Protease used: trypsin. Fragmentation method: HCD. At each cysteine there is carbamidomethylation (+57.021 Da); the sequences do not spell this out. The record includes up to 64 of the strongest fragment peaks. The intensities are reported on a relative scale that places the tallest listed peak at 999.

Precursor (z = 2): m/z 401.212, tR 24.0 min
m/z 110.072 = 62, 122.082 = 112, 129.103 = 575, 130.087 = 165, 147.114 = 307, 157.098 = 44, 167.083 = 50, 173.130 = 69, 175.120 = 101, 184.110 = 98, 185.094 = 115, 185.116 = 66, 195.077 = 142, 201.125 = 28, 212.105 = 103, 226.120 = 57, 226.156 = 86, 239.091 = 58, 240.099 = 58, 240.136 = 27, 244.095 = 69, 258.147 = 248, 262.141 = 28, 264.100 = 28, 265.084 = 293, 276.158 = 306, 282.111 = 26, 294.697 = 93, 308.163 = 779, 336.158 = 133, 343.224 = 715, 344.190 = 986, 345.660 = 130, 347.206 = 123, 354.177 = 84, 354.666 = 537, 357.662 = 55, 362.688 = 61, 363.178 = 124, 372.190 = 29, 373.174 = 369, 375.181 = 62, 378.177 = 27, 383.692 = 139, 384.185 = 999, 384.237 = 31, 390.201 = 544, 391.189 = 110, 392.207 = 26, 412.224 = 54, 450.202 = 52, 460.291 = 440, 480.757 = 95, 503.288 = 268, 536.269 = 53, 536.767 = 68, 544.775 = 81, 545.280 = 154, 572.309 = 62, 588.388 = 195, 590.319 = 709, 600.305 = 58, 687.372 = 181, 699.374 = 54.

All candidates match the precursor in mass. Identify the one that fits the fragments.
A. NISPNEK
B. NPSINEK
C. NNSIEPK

B, peptide NPSINEK.

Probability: 99%
Fragment ions:
y1 147.114
y2 276.158
y3 390.201
y4 503.288
y5 590.319
y6 687.372
y6++ 344.190
b2 212.105
b4 412.224
y1-H2O 129.103
y1-NH3 130.087
y2-H2O 258.147
y3-H2O 372.190
y3-NH3 373.174
y5-H2O 572.309
b2-NH3 195.077
b3-NH3 282.111
a2 184.110
prec-H2O++ 392.207